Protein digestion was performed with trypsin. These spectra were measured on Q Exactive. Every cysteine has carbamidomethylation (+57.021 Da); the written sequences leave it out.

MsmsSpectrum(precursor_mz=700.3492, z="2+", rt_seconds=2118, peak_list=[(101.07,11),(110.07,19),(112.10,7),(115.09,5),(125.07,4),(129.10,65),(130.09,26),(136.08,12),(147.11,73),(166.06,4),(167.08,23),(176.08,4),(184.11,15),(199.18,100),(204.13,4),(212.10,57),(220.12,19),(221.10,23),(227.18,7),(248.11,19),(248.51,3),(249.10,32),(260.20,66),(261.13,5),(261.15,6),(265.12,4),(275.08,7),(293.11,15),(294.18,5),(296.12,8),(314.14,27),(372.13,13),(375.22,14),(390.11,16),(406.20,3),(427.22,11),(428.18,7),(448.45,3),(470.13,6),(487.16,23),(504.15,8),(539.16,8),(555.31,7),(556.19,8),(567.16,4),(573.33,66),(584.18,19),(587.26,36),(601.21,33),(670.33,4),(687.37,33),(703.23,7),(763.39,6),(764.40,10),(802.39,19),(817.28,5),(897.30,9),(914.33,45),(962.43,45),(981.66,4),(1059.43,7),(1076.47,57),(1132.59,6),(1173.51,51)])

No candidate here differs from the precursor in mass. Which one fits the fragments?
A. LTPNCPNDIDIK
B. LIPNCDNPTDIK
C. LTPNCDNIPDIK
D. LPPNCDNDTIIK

B

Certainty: confident
Identified fragments: 199.18 [a2]; 147.11 [y1]; 573.33 [y5]; 260.20 [y2]; 129.10 [y1-H2O]; 212.10 [internal PN]; 1076.47 [y9]; 1173.51 [y10]; 962.43 [y8]; 587.26 [y10++]; 687.37 [y6]; 601.21 [internal PNCDN]; 314.14 [internal PTD]; 130.09 [y1-NH3]; 487.16 [internal PNCD]; 802.39 [y7]; 390.11 [internal NCD]; 184.11 [internal PN-CO]; 375.22 [y3]; 372.13 [internal PNC]; 427.22 [internal PTDI]; 504.15 [internal NCDN]; 296.12 [internal PTD-H2O]; 275.08 [internal NC]; 555.31 [y5-H2O]; 428.18 [internal DNPT]; 227.18 [b2]